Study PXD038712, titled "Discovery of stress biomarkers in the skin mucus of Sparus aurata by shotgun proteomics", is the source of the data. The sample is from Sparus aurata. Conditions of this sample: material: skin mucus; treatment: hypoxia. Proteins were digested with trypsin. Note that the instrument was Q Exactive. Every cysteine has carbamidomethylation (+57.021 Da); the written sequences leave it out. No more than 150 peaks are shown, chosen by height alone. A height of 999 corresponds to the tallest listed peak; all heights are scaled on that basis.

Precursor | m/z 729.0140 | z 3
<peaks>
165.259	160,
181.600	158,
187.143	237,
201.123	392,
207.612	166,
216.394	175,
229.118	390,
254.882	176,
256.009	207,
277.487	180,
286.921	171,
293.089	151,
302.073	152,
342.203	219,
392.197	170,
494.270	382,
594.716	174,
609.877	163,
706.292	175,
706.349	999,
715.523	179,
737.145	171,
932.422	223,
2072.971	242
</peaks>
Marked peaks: y4 494.27, y6 +PD 706.35, b2 +DL 229.12, b3 +L 342.20, a2 201.12
Call: DLLWYACDLTLDPDTAFR - 0.60